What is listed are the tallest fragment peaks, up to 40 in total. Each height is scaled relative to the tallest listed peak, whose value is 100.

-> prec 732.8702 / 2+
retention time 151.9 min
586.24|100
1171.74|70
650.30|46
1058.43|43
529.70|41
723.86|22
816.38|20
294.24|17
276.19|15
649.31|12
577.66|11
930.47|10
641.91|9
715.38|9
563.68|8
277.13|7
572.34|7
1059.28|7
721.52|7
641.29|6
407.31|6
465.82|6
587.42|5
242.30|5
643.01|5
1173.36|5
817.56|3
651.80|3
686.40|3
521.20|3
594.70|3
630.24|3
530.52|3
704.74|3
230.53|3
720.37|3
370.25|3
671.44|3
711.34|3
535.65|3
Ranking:
  [TMT6plex]-LDDGWNQIQF - 0.99
Elemental formula: C64[13C]4H98N15[15N]O20; Monoisotopic mass: 1463.7248 Da; Error: +0.7 ppm; Intensity explained: 42%; Bonds covered: 5 of 9; Taxon: Paratrimastix pyriformis; Measured neutral mass: 1463.726 Da; Termini: one end was not made by the enzyme; Stretches of unproven order: L1-G4, Q9-F10
Matched peaks: y2-H2O 276.19, y2 294.24, y3 407.31, b4 630.24, y5 649.31, p-H2O 2+ 723.86, b5 816.38, b5 iso1 817.56, b6 930.47, b7 1058.43, b7 iso1 1059.28, b8 1171.74

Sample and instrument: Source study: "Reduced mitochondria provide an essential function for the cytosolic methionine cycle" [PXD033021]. The sample comes from Paratrimastix pyriformis. Sample conditions: material: cells; tmt channels: differential centrifugation subcellular fractions (LOPIT). Cleaved with trypsin. Acquisition: CID on Orbitrap Fusion. Expect fragment mass errors of up to 0.5 m/z.